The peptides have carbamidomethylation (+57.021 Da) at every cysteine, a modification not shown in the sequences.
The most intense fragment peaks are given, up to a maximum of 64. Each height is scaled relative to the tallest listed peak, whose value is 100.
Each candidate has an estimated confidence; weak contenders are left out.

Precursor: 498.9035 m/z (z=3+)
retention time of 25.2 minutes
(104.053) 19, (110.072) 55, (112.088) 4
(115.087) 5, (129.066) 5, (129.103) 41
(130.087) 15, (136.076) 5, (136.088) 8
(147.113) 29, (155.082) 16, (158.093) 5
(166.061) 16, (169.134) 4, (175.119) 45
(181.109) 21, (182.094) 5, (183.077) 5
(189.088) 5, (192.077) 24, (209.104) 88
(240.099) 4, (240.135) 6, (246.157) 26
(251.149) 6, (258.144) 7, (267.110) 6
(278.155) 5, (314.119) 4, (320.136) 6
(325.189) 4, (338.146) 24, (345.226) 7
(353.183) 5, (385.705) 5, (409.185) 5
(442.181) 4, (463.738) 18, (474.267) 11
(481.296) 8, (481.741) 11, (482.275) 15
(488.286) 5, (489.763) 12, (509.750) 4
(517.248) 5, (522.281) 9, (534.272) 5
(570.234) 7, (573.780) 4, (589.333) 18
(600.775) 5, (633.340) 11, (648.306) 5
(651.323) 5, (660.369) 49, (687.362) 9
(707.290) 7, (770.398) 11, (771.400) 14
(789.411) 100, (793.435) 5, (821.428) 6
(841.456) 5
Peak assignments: 147.113 is y1 | 278.155 is y2 | 534.272 is y4 | 633.340 is y5 | 770.398 is y6 | 385.705 is y6^2+ | 648.306 is y10^2+ | 129.103 is y1-H2O | 130.087 is y1-NH3 | 517.248 is y4-NH3 | 509.750 is y8-NH3^2+ | 573.780 is y9-H2O^2+ | 182.094 is b2-H2O | 183.077 is b2-NH3 | 314.119 is b3-NH3 | 442.181 is b4-H2O | 570.234 is b5-H2O | 707.290 is b6-H2O | 104.053 is imm M | 110.072 is imm H
Assignment: QAMEQHHVQQMK
Estimated confidence: very high
Runners-up: none close
Intensity explained: 27% | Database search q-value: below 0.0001 | Protein: Myosin phosphatase Rho-interacting protein (Mprip, Q5SWZ5) | Location: 1828-1839 | Organism: Mus musculus | Precursor neutral mass: 1493.689 Da
Probable co-eluting peptide: AHEATLEAR, 2+, precursor 499.26. Ions: 175.119 is y1 | 209.104 is b2 | 246.157 is y2 | 338.146 is b3 | 409.185 is b4 | 488.286 is y4 | 589.333 is y5 | 660.369 is y6 | 789.411 is y7

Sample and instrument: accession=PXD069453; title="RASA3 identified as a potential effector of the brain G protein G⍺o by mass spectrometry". The specimen is from Mus musculus. Recorded for this sample: material: whole brain lysate immunoprecipitate; treatment: anti-Gαo IP, GDP; dose: 100 µM nucleotide; extract: gel plug in-gel tryptic digest. The digestion used trypsin. For these measurements the instrument was Q Exactive Plus and fragmentation was done by HCD.